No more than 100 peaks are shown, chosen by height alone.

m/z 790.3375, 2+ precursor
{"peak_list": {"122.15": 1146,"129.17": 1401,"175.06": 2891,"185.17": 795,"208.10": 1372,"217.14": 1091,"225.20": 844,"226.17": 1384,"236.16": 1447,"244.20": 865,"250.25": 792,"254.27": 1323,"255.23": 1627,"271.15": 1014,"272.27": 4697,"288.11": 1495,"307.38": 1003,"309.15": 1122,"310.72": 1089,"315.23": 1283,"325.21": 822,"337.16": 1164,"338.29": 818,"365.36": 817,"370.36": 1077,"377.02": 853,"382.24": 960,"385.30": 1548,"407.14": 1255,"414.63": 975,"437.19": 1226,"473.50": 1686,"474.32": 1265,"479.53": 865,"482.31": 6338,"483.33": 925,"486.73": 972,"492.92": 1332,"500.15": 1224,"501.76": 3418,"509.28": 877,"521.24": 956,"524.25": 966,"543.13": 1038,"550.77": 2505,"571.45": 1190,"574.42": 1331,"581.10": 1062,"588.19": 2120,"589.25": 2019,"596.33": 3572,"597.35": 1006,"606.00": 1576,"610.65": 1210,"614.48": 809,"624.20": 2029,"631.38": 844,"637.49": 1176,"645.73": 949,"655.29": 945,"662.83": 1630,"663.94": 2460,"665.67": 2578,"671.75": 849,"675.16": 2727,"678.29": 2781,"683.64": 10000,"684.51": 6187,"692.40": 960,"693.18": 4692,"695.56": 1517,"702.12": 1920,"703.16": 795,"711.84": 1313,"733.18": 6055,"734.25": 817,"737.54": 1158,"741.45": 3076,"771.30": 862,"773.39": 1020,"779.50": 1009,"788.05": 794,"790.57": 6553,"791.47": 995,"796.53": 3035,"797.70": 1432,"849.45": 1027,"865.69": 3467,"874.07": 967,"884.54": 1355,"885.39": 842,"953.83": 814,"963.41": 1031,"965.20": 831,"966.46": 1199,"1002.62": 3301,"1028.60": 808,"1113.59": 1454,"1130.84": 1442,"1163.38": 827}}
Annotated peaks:
y(1): 175.06
b(3)-H3PO4 or y(2)-H2O: 254.27
b(2) or y(2)-NH3: 255.23
y(2): 272.27
b(4)-H3PO4: 382.24
y(3): 385.30
y(4): 482.31
y(4) isotope: 483.33
y(9)-H3PO4++: 501.76
y(5): 596.33
y(5) isotope: 597.35
y(6): 683.64
prec-H3PO4++: 741.45
y(7): 796.53
y(7) isotope: 797.70
y(8)-H3PO4: 865.69
y(8): 963.41
y(9)-H3PO4: 1002.62
Hits:
1. SS[Phospho]PQHS[Phospho]LSNPLPR | 85%
2. S[Phospho]SPQHS[Phospho]LSNPLPR | 15%
PTMs: phosphorylation on S2 and phosphorylation on S6
Chemical formula: C60H100N20O26P2
Calculated mass: 1578.6593 Da
Matched intensity: 31%
Bonds covered: 8 of 12
Source protein: Serine/threonine-protein kinase tousled-like 2 (TLK2, Q86UE8)
Precursor neutral mass: 1578.660 Da
Stretches of unproven order: S1-H5

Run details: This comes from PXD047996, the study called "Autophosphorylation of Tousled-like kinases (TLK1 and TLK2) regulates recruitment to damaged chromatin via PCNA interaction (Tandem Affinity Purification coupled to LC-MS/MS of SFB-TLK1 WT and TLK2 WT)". Species of origin: Homo sapiens. The sample: strain: HEK293T; material: cell lysate, soluble fraction; genotype: overexpression of SFB-tagged TLK2 wild type; treatment: bait SFB-TLK2; time: 24 hours after transfection; medium: DMEM with 10% fetal bovine serum; extract: tandem affinity purification (streptavidin, S-protein). Data acquired on Orbitrap Fusion. Fragments were measured at unit resolution, so match them within 0.5 m/z.